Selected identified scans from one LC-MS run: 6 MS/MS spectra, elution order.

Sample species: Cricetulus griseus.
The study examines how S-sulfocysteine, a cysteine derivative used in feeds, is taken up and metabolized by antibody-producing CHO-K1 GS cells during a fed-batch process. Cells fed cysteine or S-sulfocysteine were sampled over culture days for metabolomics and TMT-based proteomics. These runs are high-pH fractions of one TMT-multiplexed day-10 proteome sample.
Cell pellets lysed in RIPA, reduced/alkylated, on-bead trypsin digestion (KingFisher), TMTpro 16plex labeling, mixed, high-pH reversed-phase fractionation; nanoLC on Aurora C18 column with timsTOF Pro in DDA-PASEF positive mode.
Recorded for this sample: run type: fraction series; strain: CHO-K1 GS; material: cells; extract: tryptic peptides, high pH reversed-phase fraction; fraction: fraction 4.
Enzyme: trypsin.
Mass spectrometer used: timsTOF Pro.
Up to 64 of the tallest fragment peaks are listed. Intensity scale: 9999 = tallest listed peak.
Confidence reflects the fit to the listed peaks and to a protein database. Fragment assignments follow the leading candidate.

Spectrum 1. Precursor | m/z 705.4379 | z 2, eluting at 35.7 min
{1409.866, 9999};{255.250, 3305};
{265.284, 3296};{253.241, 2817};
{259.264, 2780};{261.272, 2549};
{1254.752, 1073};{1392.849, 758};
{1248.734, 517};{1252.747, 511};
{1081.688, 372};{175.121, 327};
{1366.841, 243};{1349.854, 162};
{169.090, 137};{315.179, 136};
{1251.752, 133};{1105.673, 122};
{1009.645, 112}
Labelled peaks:
| m/z | ion |
|---|---|
| 175.121 | y1 +R |
| 1081.688 | b5 |
| 1409.866 | prec |
Interpretation: (tmtpro)-K(tmtpro)ATTAPGR, 0.90
Modifications: a TMTpro tag on the N-terminus and a TMTpro tag on K1
Calculated monoisotopic mass: 1408.8647 Da
Bond coverage: 2 of 7
Neutral mass: 1408.861 Da
Order taken from the database: K1-A5, P6-G7

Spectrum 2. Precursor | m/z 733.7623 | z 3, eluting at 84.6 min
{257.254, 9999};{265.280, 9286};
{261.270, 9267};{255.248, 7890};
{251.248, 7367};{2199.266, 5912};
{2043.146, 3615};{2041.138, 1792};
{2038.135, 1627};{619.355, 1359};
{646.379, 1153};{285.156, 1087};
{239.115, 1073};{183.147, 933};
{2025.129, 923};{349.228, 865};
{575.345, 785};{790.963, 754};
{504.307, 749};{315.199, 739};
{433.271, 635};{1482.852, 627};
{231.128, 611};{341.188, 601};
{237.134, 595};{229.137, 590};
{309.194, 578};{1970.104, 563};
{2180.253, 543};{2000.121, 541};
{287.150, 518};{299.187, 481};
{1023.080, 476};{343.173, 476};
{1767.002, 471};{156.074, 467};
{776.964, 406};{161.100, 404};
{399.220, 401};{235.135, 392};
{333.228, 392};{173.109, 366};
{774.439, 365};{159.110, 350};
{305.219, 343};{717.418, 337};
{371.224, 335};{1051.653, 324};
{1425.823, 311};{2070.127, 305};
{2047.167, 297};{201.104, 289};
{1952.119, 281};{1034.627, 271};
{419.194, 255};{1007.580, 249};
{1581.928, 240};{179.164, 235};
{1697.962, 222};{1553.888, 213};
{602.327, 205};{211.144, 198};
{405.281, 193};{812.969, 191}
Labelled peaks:
| m/z | ion |
|---|---|
| 619.355 | y5 |
| 1051.653 | y6 +K(tmtpro) |
| 1425.823 | y10 |
| 1482.852 | y11 +G |
| 1553.888 | y12 +A |
| 812.969 | y13 2+ +A |
| 1767.002 | y15 +AA |
| 433.271 | b1 +(tmtpro)-Q |
| 504.307 | b2 +A |
| 575.345 | b3 +A |
| 646.379 | b4 +A |
| 717.418 | b5 +A |
| 774.439 | b6 +G |
| 790.963 | b11 2+ |
| 602.327 | y5-NH3 |
| 1034.627 | y6-NH3 |
| 2199.266 | prec |
Interpretation: (tmtpro)-QAAAAGSTSVK(tmtpro)PIFSR, 0.90
Modifications: a TMTpro tag on the N-terminus and a TMTpro tag on K11
Calculated monoisotopic mass: 2198.2668 Da
Bond coverage: 8 of 15
From protein: NADH dehydrogenase [ubiquinone] 1 alpha subcomplex subunit 6 (Ndufa6, G3I0F4)
Neutral mass: 2198.265 Da
Order taken from the database: S7-V10, P12-R16

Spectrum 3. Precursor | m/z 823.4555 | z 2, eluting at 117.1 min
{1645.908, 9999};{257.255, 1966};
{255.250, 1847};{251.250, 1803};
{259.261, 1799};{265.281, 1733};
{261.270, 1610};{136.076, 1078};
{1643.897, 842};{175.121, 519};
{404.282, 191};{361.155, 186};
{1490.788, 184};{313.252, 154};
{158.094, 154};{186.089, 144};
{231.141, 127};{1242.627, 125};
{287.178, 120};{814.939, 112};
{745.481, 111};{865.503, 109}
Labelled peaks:
| m/z | ion |
|---|---|
| 175.121 | y1 +R |
| 1242.627 | y10 |
| 404.282 | b1 +(tmtpro)-V |
| 865.503 | b5 |
| 158.094 | y1-NH3 |
| 814.939 | prec-NH3 2+ |
| 1645.908 | prec |
| 136.076 | imm(Y) |
Interpretation: (tmtpro)-VYQGLYC(cam)VAIR, 0.90
Modifications: a TMTpro tag on the N-terminus and carbamidomethylation on C7
Calculated monoisotopic mass: 1644.8982 Da
Bond coverage: 3 of 10
From protein: 26S proteasome non-ATPase regulatory subunit 6 (Psmd6, G3HIS0)
Neutral mass: 1644.896 Da
Order taken from the database: Y2-L5, Y6-I10

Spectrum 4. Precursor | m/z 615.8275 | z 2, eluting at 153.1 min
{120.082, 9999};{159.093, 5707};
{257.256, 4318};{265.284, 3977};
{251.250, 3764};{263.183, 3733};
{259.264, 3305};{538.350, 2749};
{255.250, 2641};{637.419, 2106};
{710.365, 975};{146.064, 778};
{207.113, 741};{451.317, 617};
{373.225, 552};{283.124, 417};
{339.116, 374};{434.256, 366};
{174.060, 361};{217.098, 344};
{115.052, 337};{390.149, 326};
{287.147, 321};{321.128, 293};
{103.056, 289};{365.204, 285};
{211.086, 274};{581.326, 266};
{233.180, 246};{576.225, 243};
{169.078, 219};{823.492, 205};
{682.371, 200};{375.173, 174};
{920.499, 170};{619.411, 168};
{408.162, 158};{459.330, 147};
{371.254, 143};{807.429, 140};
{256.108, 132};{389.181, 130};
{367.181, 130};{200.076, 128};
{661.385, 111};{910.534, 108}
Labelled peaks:
| m/z | ion |
|---|---|
| 451.317 | y1 +K(tmtpro) |
| 538.350 | y2 +S |
| 637.419 | y3 +V |
| 823.492 | y4 +W |
| 910.534 | y5 +S |
| 174.060 | b1 +(ac)-M |
| 321.128 | b2 +F |
| 408.162 | b3 +S |
| 619.411 | y3-H2O |
| 390.149 | b3-H2O |
| 576.225 | b4-H2O |
| 146.064 | a1 |
| 120.082 | imm(F) |
| 159.093 | imm(W) |
Interpretation: (ac)-MFSWVSK(tmtpro), 0.99
Modifications: acetylation on the N-terminus and a TMTpro tag on K7
Calculated monoisotopic mass: 1229.6439 Da
Bond coverage: 6 of 6
From protein: EH domain-containing protein 1 (Ehd1, A0A3L7HW61)
Neutral mass: 1229.640 Da
Order taken from the database: none

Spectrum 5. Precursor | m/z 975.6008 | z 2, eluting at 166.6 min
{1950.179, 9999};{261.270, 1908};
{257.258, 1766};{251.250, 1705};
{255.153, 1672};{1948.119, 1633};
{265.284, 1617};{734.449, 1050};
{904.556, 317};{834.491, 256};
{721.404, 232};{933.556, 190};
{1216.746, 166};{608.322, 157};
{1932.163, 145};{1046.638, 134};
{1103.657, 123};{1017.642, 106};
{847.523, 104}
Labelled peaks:
| m/z | ion |
|---|---|
| 734.449 | y3 +PWK(tmtpro) |
| 847.523 | y4 +L |
| 904.556 | y5 +G |
| 1017.642 | y6 +L |
| 608.322 | b3 +(tmtpro)-TSD |
| 721.404 | b4 +L |
| 834.491 | b5 +I |
| 933.556 | b6 +V |
| 1046.638 | b7 +L |
| 1103.657 | b8 +G |
| 1216.746 | b9 +L |
| 1950.179 | prec |
Interpretation: (tmtpro)-TSDLIVLGLPWK(tmtpro), 0.90
Modifications: a TMTpro tag on the N-terminus and a TMTpro tag on K12
Calculated monoisotopic mass: 1949.1847 Da
Bond coverage: 7 of 11
From protein: TAR DNA-binding protein 43 (Tardbp, A0A8C2LUF5)
Neutral mass: 1949.187 Da
Order taken from the database: T1-D3, P10-K12

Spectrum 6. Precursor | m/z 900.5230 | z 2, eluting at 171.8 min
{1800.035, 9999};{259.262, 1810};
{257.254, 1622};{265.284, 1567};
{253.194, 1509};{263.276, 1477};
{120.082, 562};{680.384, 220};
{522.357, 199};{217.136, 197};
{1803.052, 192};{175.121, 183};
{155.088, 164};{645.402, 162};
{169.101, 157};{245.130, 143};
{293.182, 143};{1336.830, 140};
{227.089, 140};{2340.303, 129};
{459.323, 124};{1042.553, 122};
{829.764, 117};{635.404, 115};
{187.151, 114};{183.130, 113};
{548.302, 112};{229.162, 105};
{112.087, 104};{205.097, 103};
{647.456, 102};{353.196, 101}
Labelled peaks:
| m/z | ion |
|---|---|
| 175.121 | y1 +R |
| 645.402 | y5 |
| 680.384 | b3 +(tmtpro)-EVF |
| 1042.553 | b7 |
| 1800.035 | prec |
| 112.087 | imm(R-NH3) |
| 120.082 | imm(F) |
Interpretation: (tmtpro)-EVFGTFGIPFLLR, 0.90
Modifications: a TMTpro tag on the N-terminus
Calculated monoisotopic mass: 1799.0306 Da
Bond coverage: 4 of 12
Neutral mass: 1799.031 Da
Order taken from the database: E1-F3, G4-G7, P9-L12